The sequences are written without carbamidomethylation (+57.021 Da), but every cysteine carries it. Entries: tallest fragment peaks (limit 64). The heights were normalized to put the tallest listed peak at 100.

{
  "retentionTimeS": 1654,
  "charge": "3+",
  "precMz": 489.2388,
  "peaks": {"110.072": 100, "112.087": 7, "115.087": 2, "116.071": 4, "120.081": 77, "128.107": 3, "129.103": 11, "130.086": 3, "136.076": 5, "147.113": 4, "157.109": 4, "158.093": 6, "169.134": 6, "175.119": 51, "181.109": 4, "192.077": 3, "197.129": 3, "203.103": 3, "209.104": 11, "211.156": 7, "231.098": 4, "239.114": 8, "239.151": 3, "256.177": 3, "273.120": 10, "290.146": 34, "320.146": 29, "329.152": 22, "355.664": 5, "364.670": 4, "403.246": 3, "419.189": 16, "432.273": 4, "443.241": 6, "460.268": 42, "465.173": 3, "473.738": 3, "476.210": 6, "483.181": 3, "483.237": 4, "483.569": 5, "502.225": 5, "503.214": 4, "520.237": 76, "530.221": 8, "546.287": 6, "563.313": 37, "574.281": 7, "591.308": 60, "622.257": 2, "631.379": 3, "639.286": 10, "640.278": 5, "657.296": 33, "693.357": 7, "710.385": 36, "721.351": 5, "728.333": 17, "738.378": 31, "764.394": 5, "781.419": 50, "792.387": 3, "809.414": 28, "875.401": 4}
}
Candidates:
1) RVFGMFAHTEDR, 99%
Modifications: none
Elemental formula: C64H96N20O18S
Theoretical neutral mass: 1464.6932 Da
Precursor mass error: +0.9 ppm
Intensity explained: 90%
Bonds covered: 10 of 11
Order not shown by the fragments: R1-V2
Peak labels: 110.07 (imm. H) | 120.08 (b2-NH3^2) | 520.24 (y4) | 591.31 (b5) | 175.12 (y1) | 781.42 (a7) | 460.27 (b4) | 563.31 (a5) | 710.39 (a6) | 290.15 (y2) | 657.30 (y5) | 738.38 (b6) | 320.15 (y5-H2O^2) | 809.41 (b7) | 329.15 (y5^2) | 728.33 (y6) | 419.19 (y3) | 209.10 (internal AH) | 639.29 (y5-H2O) | 273.12 (y2-NH3) | 239.11 (internal HT) | 574.28 (b5-NH3) | 112.09 (imm. R-NH3) | 158.09 (y1-NH3) | 443.24 (b4-NH3) | 355.66 (y6-H2O^2) | 721.35 (b6-NH3) | 483.57 (p-H2O^3 13C) | 502.23 (y4-H2O) | 875.40 (y7) | 231.10 (internal TE) | 483.24 (p-H2O^3) | 181.11 (internal AH-CO) | 157.11 (y1-H2O) | 503.21 (y4-NH3) | 432.27 (a4) | 364.67 (y6^2) | 239.15 (b2-NH3) | 203.10 (internal TE-CO) | 403.25 (b3) | 483.18 (internal HTED) | 256.18 (b2) | 792.39 (b7-NH3) | 473.74 (b8^2)

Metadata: Recorded for this sample: run type: standard. Acquired with HCD fragmentation. Sample: chemically synthesised peptides.